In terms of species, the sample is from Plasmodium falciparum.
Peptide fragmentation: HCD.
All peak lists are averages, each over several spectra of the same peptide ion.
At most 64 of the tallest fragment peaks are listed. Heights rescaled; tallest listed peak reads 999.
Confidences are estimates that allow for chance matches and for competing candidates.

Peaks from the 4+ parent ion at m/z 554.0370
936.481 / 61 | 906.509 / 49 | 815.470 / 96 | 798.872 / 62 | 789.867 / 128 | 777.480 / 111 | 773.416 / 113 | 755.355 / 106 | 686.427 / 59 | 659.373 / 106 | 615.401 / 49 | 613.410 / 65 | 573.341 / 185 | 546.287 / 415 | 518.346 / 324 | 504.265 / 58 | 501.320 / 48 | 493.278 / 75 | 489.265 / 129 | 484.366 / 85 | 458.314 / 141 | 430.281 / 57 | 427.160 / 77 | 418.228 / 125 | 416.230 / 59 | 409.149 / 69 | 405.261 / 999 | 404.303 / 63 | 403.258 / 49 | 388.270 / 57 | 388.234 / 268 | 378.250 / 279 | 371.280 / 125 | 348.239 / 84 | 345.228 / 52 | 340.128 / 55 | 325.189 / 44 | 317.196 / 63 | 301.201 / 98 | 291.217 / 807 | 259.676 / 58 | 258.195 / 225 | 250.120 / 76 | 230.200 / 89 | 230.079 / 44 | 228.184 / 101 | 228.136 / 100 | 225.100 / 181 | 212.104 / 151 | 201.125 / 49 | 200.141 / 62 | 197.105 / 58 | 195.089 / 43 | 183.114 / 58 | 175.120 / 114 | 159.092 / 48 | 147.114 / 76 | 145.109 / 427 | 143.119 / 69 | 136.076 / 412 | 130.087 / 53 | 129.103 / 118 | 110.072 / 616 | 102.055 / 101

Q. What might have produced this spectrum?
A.
- (+144.10)-LC(+57.02)AGINYFSHSDSVINK(+144.10), probability 99%

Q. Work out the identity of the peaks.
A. 110.07: Imm-H, 136.08: Imm-Y, 145.11: tag ion, 197.11: internal SH-28, 200.14: internal IN-28, 225.10: internal SH, 228.14: internal IN, 230.20: a(1), 258.20: b(1), 259.68: y(3)^2+, 291.22: y(1), 340.13: internal HSD, 388.23: y(2)-17, 405.26: y(2), 418.23: b(2), 427.16: internal SHSD, 489.27: b(3), 501.32: y(3)-17, 518.35: y(3), 546.29: b(4), 659.37: b(5), 755.36: b(12)^2+, 773.42: b(6), 789.87: b(13)-18^2+, 798.87: b(13)^2+, 906.51: y(7), 936.48: b(7)

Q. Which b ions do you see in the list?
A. b1, b2, b3, b4, b5, b6, b7, b12 and b13.

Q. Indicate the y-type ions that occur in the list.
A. y1, y2, y3 and y7.